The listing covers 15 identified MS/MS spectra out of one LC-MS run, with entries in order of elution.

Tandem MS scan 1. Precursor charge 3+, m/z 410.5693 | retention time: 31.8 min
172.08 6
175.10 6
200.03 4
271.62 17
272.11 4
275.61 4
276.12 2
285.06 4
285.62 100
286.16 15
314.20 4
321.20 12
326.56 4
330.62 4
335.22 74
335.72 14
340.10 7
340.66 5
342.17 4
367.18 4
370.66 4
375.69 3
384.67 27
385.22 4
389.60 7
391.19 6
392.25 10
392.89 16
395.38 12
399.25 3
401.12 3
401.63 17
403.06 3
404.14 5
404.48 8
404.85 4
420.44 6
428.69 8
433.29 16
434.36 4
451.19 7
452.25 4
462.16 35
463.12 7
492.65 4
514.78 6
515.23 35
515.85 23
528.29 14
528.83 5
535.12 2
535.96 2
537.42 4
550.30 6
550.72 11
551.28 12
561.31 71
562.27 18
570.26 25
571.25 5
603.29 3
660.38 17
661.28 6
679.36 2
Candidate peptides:
- [+304.2071]-GAHVVATDR: 0.99
Formula: C46[13C]7H89N15[15N]2O16; Matched intensity: 55%; Protein match: 2,3-dihydro-2,3-dihydroxybenzoate dehydrogenase (KY5_3428, A0A291QA94); Location: 38-46; Order not shown by the fragments: G1-A2, T7-D8
What each peak is: 175.10 [y1], 285.62 [b3^2+], 335.22 [b4^2+], 384.67 [b5^2+], 391.19 [y3], 399.25 [y7^2+], 433.29 [b2], 434.36 [b2 13C], 462.16 [y4], 463.12 [y4 13C], 528.29 [b8^2+], 561.31 [y5], 562.27 [y5 13C], 570.26 [b3], 571.25 [b3 13C], 660.38 [y6], 661.28 [y6 13C]

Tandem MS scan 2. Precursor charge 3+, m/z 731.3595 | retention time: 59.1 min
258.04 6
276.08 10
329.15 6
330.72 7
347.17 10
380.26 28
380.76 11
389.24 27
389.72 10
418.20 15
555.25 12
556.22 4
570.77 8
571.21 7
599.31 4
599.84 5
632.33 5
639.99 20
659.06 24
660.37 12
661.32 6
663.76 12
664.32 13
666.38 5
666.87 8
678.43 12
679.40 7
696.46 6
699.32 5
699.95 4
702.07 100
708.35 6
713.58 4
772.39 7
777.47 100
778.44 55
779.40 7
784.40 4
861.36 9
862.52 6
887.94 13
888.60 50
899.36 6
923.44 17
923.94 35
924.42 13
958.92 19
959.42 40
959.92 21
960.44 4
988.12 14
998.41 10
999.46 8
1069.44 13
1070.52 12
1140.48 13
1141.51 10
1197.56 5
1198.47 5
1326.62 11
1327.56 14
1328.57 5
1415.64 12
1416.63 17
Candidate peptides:
- [+304.2071]-SGQTVPENDVTQDVAAGEA: 0.90
Formula: C84[13C]7H147N23[15N]2O37; Matched intensity: 39%; Protein match: Anti-sigma factor (KY5_5343, A0A291QF78); Location: 84-102; Order not shown by the fragments: S1-T4, P6-V10, T11-Q12, D13-V14, G17-A19
What each peak is: 258.04 [y3-H2O], 276.08 [y3], 329.15 [y4-H2O], 347.17 [y4], 389.24 [b5^2+], 418.20 [y5], 632.33 [y7], 660.37 [b4-H2O], 666.38 [b10^2+], 678.43 [b4], 679.40 [b4 13C], 777.47 [b5], 778.44 [b5 13C], 861.36 [y9], 862.52 [y9 13C], 887.94 [b14^2+], 923.94 [b15^2+], 959.42 [b16^2+], 1415.64 [y14]

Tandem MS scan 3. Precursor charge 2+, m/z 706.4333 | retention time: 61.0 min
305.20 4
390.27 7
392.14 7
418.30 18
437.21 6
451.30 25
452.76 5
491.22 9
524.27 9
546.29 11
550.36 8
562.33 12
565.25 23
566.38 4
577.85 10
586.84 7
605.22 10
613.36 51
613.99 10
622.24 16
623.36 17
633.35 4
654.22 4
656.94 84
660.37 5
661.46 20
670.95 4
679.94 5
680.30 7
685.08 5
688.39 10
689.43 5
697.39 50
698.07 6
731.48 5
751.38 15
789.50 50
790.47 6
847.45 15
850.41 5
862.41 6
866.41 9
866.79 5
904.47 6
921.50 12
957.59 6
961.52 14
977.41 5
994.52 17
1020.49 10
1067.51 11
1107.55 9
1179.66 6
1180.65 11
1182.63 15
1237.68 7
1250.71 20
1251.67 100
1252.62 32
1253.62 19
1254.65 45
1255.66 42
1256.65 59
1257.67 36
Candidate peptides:
- [+304.2071]-LQGGAMVK[+304.2071]: 0.90
Formula: C50[13C]14H112N12[15N]4O16S; Matched intensity: 17%; Protein match: L-arabinose-binding periplasmic protein AraF (KY5_6183, A0A291QHL6); Location: 151-158; Order not shown by the fragments: none
What each peak is: 390.27 [a1], 418.30 [b1], 451.30 [y1], 546.29 [b2], 550.36 [y2], 660.37 [b4], 697.39 [p-H2O^2+], 731.48 [b5], 862.41 [b6], 866.41 [y6], 961.52 [b7], 977.41 [y7-NH3], 994.52 [y7]

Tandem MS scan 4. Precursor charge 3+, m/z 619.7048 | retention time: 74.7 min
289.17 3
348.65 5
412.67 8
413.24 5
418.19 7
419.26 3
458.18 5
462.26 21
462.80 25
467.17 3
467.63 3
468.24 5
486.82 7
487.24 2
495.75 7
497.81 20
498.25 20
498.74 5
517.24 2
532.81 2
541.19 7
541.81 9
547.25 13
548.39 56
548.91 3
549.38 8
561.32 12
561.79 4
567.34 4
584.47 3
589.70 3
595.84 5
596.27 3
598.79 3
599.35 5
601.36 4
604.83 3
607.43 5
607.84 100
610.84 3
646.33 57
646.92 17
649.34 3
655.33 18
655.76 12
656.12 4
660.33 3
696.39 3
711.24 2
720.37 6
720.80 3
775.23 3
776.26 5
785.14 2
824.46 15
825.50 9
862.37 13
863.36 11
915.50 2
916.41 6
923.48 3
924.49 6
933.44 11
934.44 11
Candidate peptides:
- [+304.2071]-TIILSTGMSTPK[+304.2071]: 0.90
Formula: C70[13C]14H147N15[15N]4O24S; Matched intensity: 29%; Protein match: N-acetylneuraminate synthase (KY5_4998, A0A291QES1); Location: 159-170; Order not shown by the fragments: T1-T6, G7-M8, P11-K12
What each peak is: 462.80 [y6^2+], 548.39 [y2], 561.32 [b8^2+], 646.33 [b10-H2O^2+], 649.34 [y3], 655.33 [b10^2+], 924.49 [y6], 933.44 [b6]

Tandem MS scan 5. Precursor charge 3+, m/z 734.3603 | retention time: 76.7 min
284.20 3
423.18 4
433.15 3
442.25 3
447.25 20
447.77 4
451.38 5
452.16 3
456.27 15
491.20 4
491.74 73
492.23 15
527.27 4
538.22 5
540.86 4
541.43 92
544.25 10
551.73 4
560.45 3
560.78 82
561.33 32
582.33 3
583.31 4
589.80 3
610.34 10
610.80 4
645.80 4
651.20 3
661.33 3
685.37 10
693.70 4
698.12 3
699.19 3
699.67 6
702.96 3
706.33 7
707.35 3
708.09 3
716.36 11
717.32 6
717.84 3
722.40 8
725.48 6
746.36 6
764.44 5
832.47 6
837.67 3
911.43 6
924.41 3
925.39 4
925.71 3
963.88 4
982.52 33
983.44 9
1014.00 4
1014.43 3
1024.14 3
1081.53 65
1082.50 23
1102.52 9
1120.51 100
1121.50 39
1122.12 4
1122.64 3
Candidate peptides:
- [+304.2071]-EQDSFAVPADGELDFTR: 0.99
Formula: C90[13C]7H146N22[15N]2O34; Matched intensity: 73%; Protein match: Copper metallochaperone (KY5_3982, A0A291QB11); Location: 97-113; Order not shown by the fragments: E1-S4, A9-E12, F15-T16
What each peak is: 423.18 [y3], 456.27 [b5^2+], 491.74 [b6^2+], 538.22 [y4], 541.43 [b7^2+], 544.25 [b2-H2O], 560.78 [y10^2+], 589.80 [b8^2+], 610.34 [y11^2+], 645.80 [y12^2+], 651.20 [y5], 746.36 [b4-H2O], 764.44 [b4], 832.47 [b13^2+], 911.43 [b5], 982.52 [b6], 983.44 [b6 13C], 1014.00 [b16^2+], 1081.53 [b7], 1082.50 [b7 13C], 1102.52 [y10-H2O], 1120.51 [y10], 1121.50 [y10 13C]

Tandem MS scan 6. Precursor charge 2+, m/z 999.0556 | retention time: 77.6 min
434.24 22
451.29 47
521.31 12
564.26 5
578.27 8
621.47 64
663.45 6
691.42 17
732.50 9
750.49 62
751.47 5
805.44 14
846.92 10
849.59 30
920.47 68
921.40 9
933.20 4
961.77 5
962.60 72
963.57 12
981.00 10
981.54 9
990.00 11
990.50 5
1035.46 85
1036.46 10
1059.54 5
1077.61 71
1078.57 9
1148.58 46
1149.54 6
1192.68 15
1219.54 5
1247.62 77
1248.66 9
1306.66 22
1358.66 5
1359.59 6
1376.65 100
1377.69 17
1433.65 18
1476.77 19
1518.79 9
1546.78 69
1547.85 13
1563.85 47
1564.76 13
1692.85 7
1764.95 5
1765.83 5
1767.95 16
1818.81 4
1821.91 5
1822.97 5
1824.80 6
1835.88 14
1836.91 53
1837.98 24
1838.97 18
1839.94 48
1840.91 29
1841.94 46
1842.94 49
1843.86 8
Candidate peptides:
- [+304.2071]-ESGLNDDLVEGLK[+304.2071]: 0.99
Formula: C74[13C]14H147N17[15N]4O30; Matched intensity: 75%; Protein match: Sugar ABC transporter, sugar-binding protein (KY5_1999c, A0A291Q6B2); Location: 126-138; Order not shown by the fragments: none
What each peak is: 434.24 [b1], 451.29 [y1], 521.31 [b2], 564.26 [y2], 578.27 [b3], 621.47 [y3], 663.45 [a4], 691.42 [b4], 732.50 [y4-H2O], 750.49 [y4], 751.47 [y4 13C], 805.44 [b5], 849.59 [y5], 920.47 [b6], 921.40 [b6 13C], 962.60 [y6], 963.57 [y6 13C], 990.00 [p-H2O^2+], 1035.46 [b7], 1036.46 [b7 13C], 1059.54 [y7-H2O], 1077.61 [y7], 1078.57 [y7 13C], 1148.58 [b8], 1149.54 [b8 13C], 1192.68 [y8], 1219.54 [a9], 1247.62 [b9], 1248.66 [b9 13C], 1306.66 [y9], 1358.66 [b10-H2O], 1359.59 [b10-NH3], 1376.65 [b10], 1377.69 [b10 13C], 1433.65 [b11], 1476.77 [y11], 1518.79 [a12], 1546.78 [b12], 1547.85 [b12 13C], 1563.85 [y12], 1564.76 [y12 13C]

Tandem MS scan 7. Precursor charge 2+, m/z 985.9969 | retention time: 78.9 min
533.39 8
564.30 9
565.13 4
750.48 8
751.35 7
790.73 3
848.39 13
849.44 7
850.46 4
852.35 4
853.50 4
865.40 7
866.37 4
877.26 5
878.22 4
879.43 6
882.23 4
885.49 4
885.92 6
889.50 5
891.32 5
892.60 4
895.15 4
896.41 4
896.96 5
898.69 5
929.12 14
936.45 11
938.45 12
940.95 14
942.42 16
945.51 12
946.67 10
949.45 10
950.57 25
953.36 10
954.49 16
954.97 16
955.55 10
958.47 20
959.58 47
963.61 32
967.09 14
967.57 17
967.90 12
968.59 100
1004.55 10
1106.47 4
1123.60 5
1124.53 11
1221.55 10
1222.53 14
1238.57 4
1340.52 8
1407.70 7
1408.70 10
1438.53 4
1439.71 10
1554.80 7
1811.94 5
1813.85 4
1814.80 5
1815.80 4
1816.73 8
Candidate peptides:
- [+304.2071]-LDVTDEEDADLLYR: 0.90
Formula: C79[13C]7H136N18[15N]2O32; Matched intensity: 21%; Protein match: Uncharacterized protein (KY5_3055c, A0A291Q9C2); Location: 158-171; Order not shown by the fragments: L1-D2, V3-T4, A9-D10, L11-R14
What each peak is: 533.39 [b2], 564.30 [y4], 565.13 [y4 13C], 750.48 [y6], 848.39 [b5], 849.44 [b5 13C], 865.40 [y7], 866.37 [y7 13C], 949.45 [a6], 959.58 [b6-H2O], 1123.60 [y9], 1221.55 [b8], 1238.57 [y10], 1407.70 [b10], 1438.53 [y12]

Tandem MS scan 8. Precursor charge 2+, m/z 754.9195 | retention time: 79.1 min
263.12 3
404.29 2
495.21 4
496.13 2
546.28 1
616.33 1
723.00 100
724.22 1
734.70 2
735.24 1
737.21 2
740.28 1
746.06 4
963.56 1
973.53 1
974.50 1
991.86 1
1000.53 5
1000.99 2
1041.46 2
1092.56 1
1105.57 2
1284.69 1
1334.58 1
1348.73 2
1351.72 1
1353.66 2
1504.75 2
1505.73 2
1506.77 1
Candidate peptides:
- [+304.2071]-VLGM[+15.9949]IEEIER: 0.90
Formula: C59[13C]7H114N14[15N]2O21S; Matched intensity: 6%; Order not shown by the fragments: L2-E6, I8-R10
What each peak is: 746.06 [p-H2O^2+], 963.56 [b6], 1092.56 [b7], 1105.57 [y9]

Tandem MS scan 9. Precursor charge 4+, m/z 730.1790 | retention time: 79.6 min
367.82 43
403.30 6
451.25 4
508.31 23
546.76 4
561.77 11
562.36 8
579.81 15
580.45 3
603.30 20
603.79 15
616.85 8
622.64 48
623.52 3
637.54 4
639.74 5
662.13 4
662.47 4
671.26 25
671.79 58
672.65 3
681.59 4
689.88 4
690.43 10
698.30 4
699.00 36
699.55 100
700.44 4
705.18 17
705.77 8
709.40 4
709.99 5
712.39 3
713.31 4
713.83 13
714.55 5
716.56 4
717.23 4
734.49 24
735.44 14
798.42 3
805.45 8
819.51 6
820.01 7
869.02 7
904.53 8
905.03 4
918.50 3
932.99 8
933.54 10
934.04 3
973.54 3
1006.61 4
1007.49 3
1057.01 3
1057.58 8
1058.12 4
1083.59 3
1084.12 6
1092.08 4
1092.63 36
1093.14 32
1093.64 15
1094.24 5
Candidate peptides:
- [+304.2071]-ANVTK[+304.2071]PVVGYVAGFTAPEGK[+304.2071]: 0.99
Formula: C116[13C]21H220N26[15N]6O36; Matched intensity: 28%; Protein match: Succinate--CoA ligase [ADP-forming] subunit alpha (sucD, A0A291QEC2); Location: 228-247; Order not shown by the fragments: A1-T4, P6-Y10, P17-E18
What each peak is: 367.82 [y4^2+], 451.25 [y1], 508.31 [y2], 561.77 [b5^2+], 690.43 [b4], 713.83 [y11-NH3^2+ or y11-H2O^2+], 734.49 [y4], 735.44 [y4 13C], 805.45 [y5], 819.51 [b10^2+], 869.02 [b11^2+], 904.53 [b12^2+], 933.54 [b13^2+], 1006.61 [b14^2+], 1092.63 [b16^2+]

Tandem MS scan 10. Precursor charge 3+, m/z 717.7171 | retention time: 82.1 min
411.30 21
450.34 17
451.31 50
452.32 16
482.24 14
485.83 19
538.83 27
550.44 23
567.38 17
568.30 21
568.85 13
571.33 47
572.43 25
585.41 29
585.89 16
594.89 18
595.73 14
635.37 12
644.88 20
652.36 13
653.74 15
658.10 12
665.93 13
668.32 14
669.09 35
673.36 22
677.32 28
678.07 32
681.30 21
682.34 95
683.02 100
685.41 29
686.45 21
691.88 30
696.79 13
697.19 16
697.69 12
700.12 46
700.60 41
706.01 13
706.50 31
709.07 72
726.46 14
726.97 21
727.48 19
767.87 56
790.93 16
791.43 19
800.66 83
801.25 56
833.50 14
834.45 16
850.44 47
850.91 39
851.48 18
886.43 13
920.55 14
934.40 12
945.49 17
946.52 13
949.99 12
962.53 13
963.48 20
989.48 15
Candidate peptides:
- [+304.2071]-LQQM[+15.9949]VNTAM[+15.9949]LNPLWR: 0.90
Formula: C88[13C]7H156N24[15N]2O26S2; Matched intensity: 13%; Protein match: Uncharacterized protein (KY5_6407c, A0A291QJ05); Location: 81-95; Order not shown by the fragments: L1-M4, N6-T7, P12-R15
What each peak is: 568.30 [b7^2+], 571.33 [y4], 665.93 [y11^2+], 668.32 [y5-NH3 or b9-H2O^2+], 677.32 [b9^2+], 685.41 [y5], 790.93 [b11^2+], 920.55 [b5], 945.49 [y7], 946.52 [y7 13C]

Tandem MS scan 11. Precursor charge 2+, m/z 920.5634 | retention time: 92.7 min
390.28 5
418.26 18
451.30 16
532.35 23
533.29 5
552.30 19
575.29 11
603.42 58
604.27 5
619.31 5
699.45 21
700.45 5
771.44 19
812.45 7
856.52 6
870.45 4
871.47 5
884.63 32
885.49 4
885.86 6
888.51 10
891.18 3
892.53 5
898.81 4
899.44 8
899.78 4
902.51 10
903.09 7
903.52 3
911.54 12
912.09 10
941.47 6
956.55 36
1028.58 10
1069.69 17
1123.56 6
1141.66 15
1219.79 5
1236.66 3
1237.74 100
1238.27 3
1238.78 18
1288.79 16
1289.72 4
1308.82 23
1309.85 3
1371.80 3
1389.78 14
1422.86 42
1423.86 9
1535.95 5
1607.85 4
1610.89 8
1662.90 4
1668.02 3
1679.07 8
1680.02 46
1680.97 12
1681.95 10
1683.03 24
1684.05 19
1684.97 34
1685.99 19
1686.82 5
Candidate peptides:
- [+304.2071]-LNAPALGSLFTK[+304.2071]: 0.99
Formula: C73[13C]14H144N16[15N]4O22; Matched intensity: 66%; Protein match: Decarboxylase (KY5_2967c, A0A291Q925); Location: 226-237; Order not shown by the fragments: none
What each peak is: 390.28 [a1], 418.26 [b1], 451.30 [y1], 532.35 [b2], 533.29 [b2 13C], 552.30 [y2], 575.29 [a3], 603.42 [b3], 604.27 [b3 13C], 619.31 [y9^2+], 699.45 [y3], 700.45 [b4], 771.44 [b5], 812.45 [y4], 856.52 [a6], 884.63 [b6], 885.49 [b6 13C], 899.44 [y5], 911.54 [p-H2O^2+], 941.47 [b7], 956.55 [y6], 1028.58 [b8], 1069.69 [y7], 1141.66 [b9], 1219.79 [y9-H2O], 1237.74 [y9], 1288.79 [b10], 1289.72 [b10 13C], 1308.82 [y10], 1309.85 [y10 13C], 1371.80 [b11-H2O], 1389.78 [b11], 1422.86 [y11], 1423.86 [y11 13C]

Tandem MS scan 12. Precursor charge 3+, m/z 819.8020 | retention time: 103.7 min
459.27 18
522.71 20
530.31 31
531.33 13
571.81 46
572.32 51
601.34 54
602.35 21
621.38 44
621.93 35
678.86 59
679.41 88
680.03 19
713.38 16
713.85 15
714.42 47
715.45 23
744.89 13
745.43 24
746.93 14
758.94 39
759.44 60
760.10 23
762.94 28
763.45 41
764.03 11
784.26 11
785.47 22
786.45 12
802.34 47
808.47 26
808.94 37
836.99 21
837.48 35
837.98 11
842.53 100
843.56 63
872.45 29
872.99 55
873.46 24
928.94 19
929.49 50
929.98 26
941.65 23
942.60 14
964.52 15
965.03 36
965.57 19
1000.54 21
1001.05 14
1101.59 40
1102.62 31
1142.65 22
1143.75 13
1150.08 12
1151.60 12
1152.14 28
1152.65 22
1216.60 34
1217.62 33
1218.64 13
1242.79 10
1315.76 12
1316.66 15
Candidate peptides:
- [+304.2071]-RPISITAVVDC[+57.0215]VGALAAGNLR: 0.99
Formula: C100[13C]7H186N30[15N]2O31S; Matched intensity: 54%; Protein match: Uncharacterized protein (KY5_6404c, A0A291QIL1); Location: 13-33; Order not shown by the fragments: R1-V8, G18-R21
What each peak is: 459.27 [y4], 530.31 [y5], 531.33 [y5 13C], 572.32 [b8^2+], 601.34 [y6], 602.35 [y6 13C], 621.38 [b9^2+], 679.41 [b10^2+], 714.42 [y7], 715.45 [y7 13C], 758.94 [b11^2+], 785.47 [y8], 786.45 [y8 13C], 808.94 [b12^2+], 836.99 [b13^2+], 842.53 [y9], 843.56 [y9 13C], 872.99 [b14^2+], 929.49 [b15^2+], 941.65 [y10 or y19-H2O^2+], 965.03 [b16^2+], 1000.54 [b17^2+], 1101.59 [y11], 1102.62 [y11 13C], 1216.60 [y12], 1217.62 [y12 13C], 1315.76 [y13]

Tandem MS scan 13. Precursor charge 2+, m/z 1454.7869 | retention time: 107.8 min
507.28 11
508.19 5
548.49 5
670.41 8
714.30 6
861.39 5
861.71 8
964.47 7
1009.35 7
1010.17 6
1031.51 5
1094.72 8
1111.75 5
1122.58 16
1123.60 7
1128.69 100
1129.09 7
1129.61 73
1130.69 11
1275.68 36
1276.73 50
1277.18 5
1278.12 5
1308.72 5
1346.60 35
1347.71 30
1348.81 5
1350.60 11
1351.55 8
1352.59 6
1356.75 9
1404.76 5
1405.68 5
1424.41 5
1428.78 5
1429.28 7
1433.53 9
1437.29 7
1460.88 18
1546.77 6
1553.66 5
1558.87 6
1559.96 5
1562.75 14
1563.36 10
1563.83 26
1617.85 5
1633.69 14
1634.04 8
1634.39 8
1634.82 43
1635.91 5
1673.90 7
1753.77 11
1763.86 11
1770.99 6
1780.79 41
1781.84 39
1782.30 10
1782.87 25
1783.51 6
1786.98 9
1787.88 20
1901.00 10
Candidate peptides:
- [+304.2071]-SDYPNQINNVLAFPGIFAGALQVR: 0.90
Formula: C127[13C]7H207N33[15N]2O37; Matched intensity: 48%; Order not shown by the fragments: S1-D2, P4-Q6, V10-L11, G15-I16, A18-R24
What each peak is: 507.28 [b2], 508.19 [b2 13C], 670.41 [b3], 714.30 [y7], 861.39 [y8], 1009.35 [b6], 1031.51 [y10], 1094.72 [a7], 1122.58 [b7], 1123.60 [b7 13C], 1128.69 [y11], 1275.68 [y12], 1346.60 [y13], 1347.71 [y13 13C], 1350.60 [b9], 1351.55 [b9 13C], 1558.87 [y15], 1559.96 [y15 13C], 1562.75 [b11], 1633.69 [b12], 1763.86 [b13-NH3], 1780.79 [b13], 1781.84 [b13 13C], 1786.98 [y17]

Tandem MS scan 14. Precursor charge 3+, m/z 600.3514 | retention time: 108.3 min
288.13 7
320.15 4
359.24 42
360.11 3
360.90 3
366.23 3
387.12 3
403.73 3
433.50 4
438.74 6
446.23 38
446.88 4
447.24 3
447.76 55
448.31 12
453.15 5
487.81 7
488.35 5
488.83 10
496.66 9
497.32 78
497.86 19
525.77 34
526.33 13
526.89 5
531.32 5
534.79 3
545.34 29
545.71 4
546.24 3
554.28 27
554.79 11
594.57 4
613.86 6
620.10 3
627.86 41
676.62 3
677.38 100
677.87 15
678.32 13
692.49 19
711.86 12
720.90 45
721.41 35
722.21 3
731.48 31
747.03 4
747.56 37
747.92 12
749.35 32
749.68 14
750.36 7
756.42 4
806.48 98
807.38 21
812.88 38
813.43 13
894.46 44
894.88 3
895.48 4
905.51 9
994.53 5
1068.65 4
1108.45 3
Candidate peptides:
- [+304.2071]-LLAEYVGGFVSAIR: 0.99
Formula: C78[13C]7H136N18[15N]2O22; Matched intensity: 64%; Protein match: Dolichol-phosphate mannosyltransferase in lipid-linked oligosaccharide synthesis cluster (KY5_0150c, A0A291Q0Y8); Location: 243-256; Order not shown by the fragments: L1-L2, A3-E4
What each peak is: 288.13 [y2], 359.24 [y3], 360.11 [y3 13C], 403.73 [y8^2+], 446.23 [y4], 525.77 [b7^2+], 531.32 [b2], 534.79 [y10^2+], 545.34 [y5], 554.28 [b8^2+], 627.86 [b9^2+], 677.38 [b10^2+], 692.49 [y6], 711.86 [b11-H2O^2+], 720.90 [b11^2+], 731.48 [b4], 747.56 [b12-H2O^2+], 749.35 [y7], 756.42 [b12^2+], 806.48 [y8], 807.38 [y8 13C], 812.88 [b13^2+], 894.46 [b5], 905.51 [y9], 1068.65 [y10]

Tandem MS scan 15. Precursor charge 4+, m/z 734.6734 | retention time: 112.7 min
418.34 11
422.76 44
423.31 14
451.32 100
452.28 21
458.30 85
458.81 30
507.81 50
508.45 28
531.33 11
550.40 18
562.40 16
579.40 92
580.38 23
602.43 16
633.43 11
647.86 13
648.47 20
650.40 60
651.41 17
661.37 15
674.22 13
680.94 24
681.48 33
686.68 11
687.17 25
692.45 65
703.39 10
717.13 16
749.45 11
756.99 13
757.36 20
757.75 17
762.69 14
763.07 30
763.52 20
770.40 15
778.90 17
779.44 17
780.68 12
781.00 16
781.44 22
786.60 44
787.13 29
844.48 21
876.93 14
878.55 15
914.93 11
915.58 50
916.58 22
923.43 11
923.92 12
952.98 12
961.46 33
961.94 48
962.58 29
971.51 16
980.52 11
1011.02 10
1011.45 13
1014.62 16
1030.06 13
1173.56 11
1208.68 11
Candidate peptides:
- [+304.2071]-ILAELAVNDQNAFAALVEVAQK[+304.2071]: 0.99
Formula: C120[13C]14H221N29[15N]4O39; Matched intensity: 50%; Protein match: Large ribosomal subunit protein bL20 (rplT, A0A291Q4I2); Location: 94-115; Order not shown by the fragments: E4-L5, N8-A12, F13-A15
What each peak is: 418.34 [b1], 422.76 [b5^2+], 451.32 [y1], 452.28 [y1 13C], 458.30 [b6^2+], 507.81 [b7^2+], 531.33 [b2], 579.40 [y2], 580.38 [y2 13C], 602.43 [b3], 633.43 [y3-NH3], 650.40 [y3], 651.41 [y3 13C], 749.45 [y4], 778.90 [b12^2+], 844.48 [b5], 878.55 [y5], 915.58 [b6], 916.58 [b6 13C], 923.43 [b15^2+], 961.94 [y15^2+], 980.52 [b16^2+], 1011.02 [y16^2+], 1014.62 [b7], 1030.06 [b17^2+]

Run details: Organism of origin: Streptomyces formicae. Biomass from SFM agar (5 days, cellophane) lysed in SDS, chloroform/methanol precipitation, trypsin digestion in SDC, TMT16plex labelling, pooled, high-pH reversed-phase fractionation, LC-MS/MS on Orbitrap Eclipse. Conditions of this sample: material: whole-cell biomass; medium: SFM agar; time: 5 days growth. The protease here was trypsin. Note that the data were acquired on Orbitrap Eclipse with CID fragmentation. Fragment m/z values are accurate only to about 0.5.